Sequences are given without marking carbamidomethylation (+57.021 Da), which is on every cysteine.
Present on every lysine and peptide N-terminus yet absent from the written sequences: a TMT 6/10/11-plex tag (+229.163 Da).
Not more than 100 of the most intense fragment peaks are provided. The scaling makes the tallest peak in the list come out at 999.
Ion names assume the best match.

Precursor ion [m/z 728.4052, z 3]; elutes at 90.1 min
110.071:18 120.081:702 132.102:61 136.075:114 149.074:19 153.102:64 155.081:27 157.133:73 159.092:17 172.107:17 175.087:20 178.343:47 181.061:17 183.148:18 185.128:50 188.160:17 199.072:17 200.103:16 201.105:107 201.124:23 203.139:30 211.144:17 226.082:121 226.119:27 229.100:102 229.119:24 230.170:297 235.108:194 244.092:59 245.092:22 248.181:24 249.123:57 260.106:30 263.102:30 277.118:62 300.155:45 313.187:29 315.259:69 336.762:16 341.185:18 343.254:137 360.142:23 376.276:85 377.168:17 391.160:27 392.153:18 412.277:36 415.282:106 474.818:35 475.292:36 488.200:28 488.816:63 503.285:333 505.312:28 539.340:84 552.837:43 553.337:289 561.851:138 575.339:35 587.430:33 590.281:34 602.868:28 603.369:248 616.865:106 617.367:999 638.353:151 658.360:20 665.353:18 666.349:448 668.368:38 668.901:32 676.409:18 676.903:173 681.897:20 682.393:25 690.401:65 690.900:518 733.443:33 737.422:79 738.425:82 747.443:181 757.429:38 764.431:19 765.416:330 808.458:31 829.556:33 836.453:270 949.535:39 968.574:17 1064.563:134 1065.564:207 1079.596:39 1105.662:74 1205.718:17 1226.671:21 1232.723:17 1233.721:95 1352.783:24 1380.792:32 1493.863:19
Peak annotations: y1+ = 132.10, y2+ = 203.14, b1+ = 587.43, b3+ = 829.56, b3++ = 415.28, b4++ = 488.82, b5+ = 1105.66, b5++ = 553.34, b6+ = 1233.72, b6++ = 617.37, b7+ = 1380.79, b7++ = 690.90, b8++ = 747.44, y2-H2O+ = 185.13, y3-H2O+ = 313.19, b7-H2O++ = 681.90, b7-NH3++ = 682.39, int PMM = 360.14, int PMMQ = 488.20, imm F = 120.08, intact tag = 230.17
Leading candidate: KIEFEQFLPMMQAI
Match probability: 99%
Close rivals: none in contention
Modified residues: only the fixed ones
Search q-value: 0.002
Taxon: Homo sapiens
Order taken from the database: I2-E3, P9-Q12

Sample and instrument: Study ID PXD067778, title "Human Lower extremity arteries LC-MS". The sample material stems from Homo sapiens. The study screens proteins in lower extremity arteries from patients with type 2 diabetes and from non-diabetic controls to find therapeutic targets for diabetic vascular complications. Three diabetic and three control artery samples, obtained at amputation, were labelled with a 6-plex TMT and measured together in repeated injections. The sample: material: lower extremity artery. Digestion was done with trypsin. The fragmentation method was HCD, and the measurements were made on TripleTOF 5600.